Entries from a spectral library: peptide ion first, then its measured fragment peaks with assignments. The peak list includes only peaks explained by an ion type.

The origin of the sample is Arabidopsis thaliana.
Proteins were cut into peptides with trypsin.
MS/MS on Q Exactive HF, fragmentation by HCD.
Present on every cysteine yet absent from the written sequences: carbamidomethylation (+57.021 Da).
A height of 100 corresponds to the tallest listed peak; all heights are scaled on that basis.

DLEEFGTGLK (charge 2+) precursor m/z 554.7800
102.055 3 imm(E)
120.081 11 imm(F)
129.103 6 y1-H2O
130.087 4 y1-NH3
147.113 6 y1
201.123 100 a2
229.118 26 b2
229.143 1 y5-H2O^2
241.082 4 int. EE-H2O
243.133 2 int. LE
259.092 4 int. EE
260.197 2 y2
311.682 3 y6^2
317.219 8 y3
358.159 5 b3
418.264 5 y4
475.288 15 y5
487.201 1 b4
622.356 20 y6
733.390 5 y7-H2O
751.401 22 y7
862.432 9 y8-H2O
880.442 41 y8
How sure: 0.99

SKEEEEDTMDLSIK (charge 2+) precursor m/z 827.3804
129.102 100 y1-H2O
130.087 9 y1-NH3
147.112 22 y1
198.124 14 b2-H2O
216.134 67 b2
259.092 4 int. EE
260.197 15 y2
327.166 20 b3-H2O
345.177 35 b3
347.228 24 y3
388.136 4 int. EEE
456.209 4 b4-H2O
460.312 26 y4
474.220 16 b4
575.343 4 y5
603.262 11 b5
706.381 8 y6
732.313 9 b6
783.859 5 y13^2
807.432 14 y7
818.373 15 parent-H2O^2
847.329 5 b7
922.446 19 y8
1051.503 25 y9
1180.541 26 y10
1194.451 15 b10
1309.582 34 y11
1394.559 5 b12
1420.630 5 y12-H2O
1421.581 4 y12-NH3
1438.638 51 y12
How sure: 0.99

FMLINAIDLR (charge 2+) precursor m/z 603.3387
120.081 61 imm(F)
175.120 18 y1
251.122 100 a2
279.116 91 b2
288.204 68 y2
392.200 22 b3
516.311 11 y4
701.395 84 y6
814.480 56 y7
927.563 77 y8
How sure: 0.99

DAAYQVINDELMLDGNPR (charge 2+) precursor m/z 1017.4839
136.076 29 imm(Y)
159.076 7 a2
187.071 34 b2
207.113 7 int. AY-CO
228.134 10 int. QV
235.108 8 int. AY
258.108 100 b3
272.172 58 y2
292.129 49 int. YQ
363.166 16 int. AYQ
386.215 7 y3
391.198 15 int. YQV
393.176 14 a4
421.171 40 b4
443.236 71 y4
549.230 33 b5
558.263 48 y5
620.307 9 a6
630.288 7 b6-H2O
631.274 10 b6-NH3
648.298 55 b6
671.347 40 y6
761.383 12 b7
802.387 38 y7
915.471 21 y8
1044.515 20 y9
1159.542 25 y10
1256.561 8 y11-NH3
1273.585 69 y11
1369.645 6 y12-NH3
1386.667 77 y12
1485.739 35 y13
1613.795 13 y14
How sure: 0.99

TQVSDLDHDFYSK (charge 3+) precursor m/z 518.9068
110.072 24 imm(H)
120.081 17 imm(F)
129.102 49 y1-H2O
130.086 20 y1-NH3
136.075 38 imm(Y)
147.113 51 y1
230.114 100 b2
234.145 47 y2
398.683 17 y6^2
512.739 11 y8^2
570.755 11 b10-H2O^2
613.765 21 y10^2
663.304 46 y11^2
796.372 21 y6
911.388 16 y7
How sure: 0.99